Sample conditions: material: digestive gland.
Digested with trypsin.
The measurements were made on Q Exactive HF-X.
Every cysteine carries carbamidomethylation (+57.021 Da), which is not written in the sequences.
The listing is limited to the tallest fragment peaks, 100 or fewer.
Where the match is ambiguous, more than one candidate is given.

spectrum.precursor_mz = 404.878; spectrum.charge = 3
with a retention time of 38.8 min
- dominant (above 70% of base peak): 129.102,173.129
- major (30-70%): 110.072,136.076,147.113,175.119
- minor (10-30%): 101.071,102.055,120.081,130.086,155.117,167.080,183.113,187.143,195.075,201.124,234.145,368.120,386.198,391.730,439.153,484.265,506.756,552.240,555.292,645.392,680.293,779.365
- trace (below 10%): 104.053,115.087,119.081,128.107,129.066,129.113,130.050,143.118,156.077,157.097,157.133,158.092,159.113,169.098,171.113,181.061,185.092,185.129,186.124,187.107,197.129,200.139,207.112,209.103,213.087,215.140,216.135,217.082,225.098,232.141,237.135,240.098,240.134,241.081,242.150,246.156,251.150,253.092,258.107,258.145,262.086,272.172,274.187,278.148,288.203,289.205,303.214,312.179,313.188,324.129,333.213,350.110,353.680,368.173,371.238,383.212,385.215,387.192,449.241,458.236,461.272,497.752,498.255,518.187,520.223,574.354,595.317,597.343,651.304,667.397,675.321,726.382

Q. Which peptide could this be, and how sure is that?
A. TVDDHAIQVSK 99%

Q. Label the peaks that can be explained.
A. 147.113 = y1, 234.145 = y2, 333.213 = y3, 461.272 = y4, 574.354 = y5, 645.392 = y6, 391.730 = y7++, 449.241 = y8++, 506.756 = y9++, 201.124 = b2, 129.102 = y1-H2O, 130.086 = y1-NH3, 216.135 = y2-H2O, 383.212 = y7-NH3++, 497.752 = y9-H2O++, 183.113 = b2-H2O, 173.129 = a2, 313.188 = int. AIQ, 324.129 = int. DHA, 368.120 = int. DDH, 101.071 = Q immonium, 110.072 = H immonium, 498.255 = y9-H2O++ 13C

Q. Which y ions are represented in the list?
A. y1, y2, y3, y4, y5, y6, y7, y8 and y9.